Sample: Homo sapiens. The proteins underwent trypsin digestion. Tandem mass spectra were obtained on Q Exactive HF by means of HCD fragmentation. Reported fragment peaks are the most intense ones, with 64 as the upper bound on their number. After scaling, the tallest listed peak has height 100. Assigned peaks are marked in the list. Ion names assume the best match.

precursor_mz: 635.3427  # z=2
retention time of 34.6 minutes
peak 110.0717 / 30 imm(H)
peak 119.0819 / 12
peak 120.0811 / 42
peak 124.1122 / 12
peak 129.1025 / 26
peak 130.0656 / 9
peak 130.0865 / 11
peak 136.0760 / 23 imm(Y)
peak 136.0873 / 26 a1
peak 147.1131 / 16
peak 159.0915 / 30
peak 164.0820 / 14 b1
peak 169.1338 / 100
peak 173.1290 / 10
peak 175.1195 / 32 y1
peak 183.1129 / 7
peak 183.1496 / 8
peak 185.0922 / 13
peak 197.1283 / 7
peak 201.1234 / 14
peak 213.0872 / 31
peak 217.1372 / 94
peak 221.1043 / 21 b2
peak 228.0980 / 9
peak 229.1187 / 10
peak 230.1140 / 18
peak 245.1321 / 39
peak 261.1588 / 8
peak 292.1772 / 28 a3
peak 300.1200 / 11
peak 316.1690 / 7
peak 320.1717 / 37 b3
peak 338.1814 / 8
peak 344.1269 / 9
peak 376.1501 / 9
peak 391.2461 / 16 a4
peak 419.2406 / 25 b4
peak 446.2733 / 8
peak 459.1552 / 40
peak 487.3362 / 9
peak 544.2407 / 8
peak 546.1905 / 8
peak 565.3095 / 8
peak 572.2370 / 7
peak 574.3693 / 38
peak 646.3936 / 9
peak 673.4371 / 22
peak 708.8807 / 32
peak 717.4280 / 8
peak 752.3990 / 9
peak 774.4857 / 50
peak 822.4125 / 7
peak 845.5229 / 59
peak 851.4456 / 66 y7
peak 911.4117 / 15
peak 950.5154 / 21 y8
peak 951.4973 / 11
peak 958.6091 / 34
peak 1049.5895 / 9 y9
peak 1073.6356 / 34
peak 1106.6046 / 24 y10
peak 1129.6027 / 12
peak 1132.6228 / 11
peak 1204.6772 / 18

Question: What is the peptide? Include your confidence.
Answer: [+26.0157]-HGVVPLATYMR, 85%; other, 15%

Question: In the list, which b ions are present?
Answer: b1, b2, b3 and b4.

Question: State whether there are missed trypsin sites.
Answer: Zero.

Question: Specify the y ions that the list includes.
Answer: y1, y7, y8, y9 and y10.